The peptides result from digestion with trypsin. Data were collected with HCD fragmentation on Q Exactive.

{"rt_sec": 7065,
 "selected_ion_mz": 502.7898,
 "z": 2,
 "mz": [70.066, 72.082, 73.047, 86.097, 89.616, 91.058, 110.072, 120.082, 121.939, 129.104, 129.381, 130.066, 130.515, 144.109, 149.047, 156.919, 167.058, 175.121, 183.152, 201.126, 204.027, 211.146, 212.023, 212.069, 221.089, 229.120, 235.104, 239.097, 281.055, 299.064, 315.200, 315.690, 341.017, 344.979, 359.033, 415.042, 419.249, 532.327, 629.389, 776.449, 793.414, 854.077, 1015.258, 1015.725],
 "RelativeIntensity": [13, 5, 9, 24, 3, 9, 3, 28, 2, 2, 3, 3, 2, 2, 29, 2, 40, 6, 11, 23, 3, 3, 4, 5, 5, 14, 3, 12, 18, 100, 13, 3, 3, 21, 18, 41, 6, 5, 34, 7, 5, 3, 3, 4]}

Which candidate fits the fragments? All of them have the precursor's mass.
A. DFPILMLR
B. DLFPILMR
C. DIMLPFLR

B. Matched b and y fragment ions: 3 for A, 7 for B and 4 for C.

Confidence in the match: 0.99
Matched peaks:
immonium P	70.066
immonium L/I	86.097
immonium F	120.082
y1	175.121
a2	201.126
b2	229.120
y5²⁺	315.200
y3	419.249
y4	532.327
y5	629.389
y6	776.449